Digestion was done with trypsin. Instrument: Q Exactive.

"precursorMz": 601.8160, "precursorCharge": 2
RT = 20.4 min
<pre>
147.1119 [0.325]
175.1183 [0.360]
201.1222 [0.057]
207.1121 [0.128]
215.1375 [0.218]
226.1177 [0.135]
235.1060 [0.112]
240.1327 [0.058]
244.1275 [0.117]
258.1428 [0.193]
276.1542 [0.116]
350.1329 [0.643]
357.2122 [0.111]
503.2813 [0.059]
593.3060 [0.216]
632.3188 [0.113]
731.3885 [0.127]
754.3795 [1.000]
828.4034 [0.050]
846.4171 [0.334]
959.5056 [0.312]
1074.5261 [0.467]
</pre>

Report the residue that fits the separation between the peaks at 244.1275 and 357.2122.
The spacing of 113.0847 matches leucine or isoleucine (L/I), whose residue mass is 113.0841.

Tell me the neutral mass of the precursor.
Using (m/z − 1.00728) × 2, the mass is 1201.617 Da.

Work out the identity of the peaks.
- y1, 147.1119
- y2, 276.1542
- y5, 503.2813
- y6, 632.3188
- y7, 731.3885
- y8, 846.4171
- y9, 959.5056
- y10, 1074.5261
- b2, 244.1275
- b3, 357.2122
- b8, 828.4034
- y2-H2O, 258.1428
- b2-H2O, 226.1177
- prec-NH3 2+, 593.3060

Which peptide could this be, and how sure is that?
KDIN(+0.98)VEGAVEK [99%]

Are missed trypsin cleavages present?
Total missed: 1 (after K1).

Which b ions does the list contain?
b2, b3 and b8.